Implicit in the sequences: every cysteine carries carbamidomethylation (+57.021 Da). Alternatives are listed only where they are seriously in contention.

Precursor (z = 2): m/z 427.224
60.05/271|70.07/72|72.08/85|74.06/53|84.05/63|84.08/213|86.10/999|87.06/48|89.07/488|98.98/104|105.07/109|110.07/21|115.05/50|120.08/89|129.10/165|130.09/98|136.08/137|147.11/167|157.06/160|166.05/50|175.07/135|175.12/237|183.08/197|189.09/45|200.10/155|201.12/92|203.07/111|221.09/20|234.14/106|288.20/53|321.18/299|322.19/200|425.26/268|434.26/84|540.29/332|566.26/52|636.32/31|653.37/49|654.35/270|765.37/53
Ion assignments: y1 at 147.11, y2 at 234.14, y3 at 321.18, y4 at 434.26, y6 at 654.35, b2 at 200.10, y1-H2O at 129.10, y1-NH3 at 130.09, y7-NH3 at 765.37, b2-NH3 at 183.08, internal-SS-H2O at 157.06, internal-SS at 175.07, internal-LS at 201.12, internal-GY at 221.09, imm(S) at 60.05, imm(Q-NH3) at 84.05, imm(K-NH3) at 84.08, imm(L/I) at 86.10, imm(Y) at 136.08
Interpretation: AQGYLSSK (confidence 99%)
PTMs: none; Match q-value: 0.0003; Protein: Mitochondrial pyruvate carrier 1 (MPC1, Q949R9); Protein positions: 95-102; Precursor neutral mass: 852.433 Da

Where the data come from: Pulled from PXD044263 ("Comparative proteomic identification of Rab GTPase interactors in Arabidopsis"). In terms of species, the sample is from Arabidopsis thaliana. Experimental condition: strain: Col-0; material: roots; treatment: naphthyl acetic acid; dose: 5 µM; time: 3 days after treatment (17 days growth); medium: 0.3x Murashige and Skoog, 1% sucrose, liquid; extract: anti-GFP co-immunoprecipitation of crosslinked microsomes. The protease used was trypsin. Acquisition was done on Q Exactive.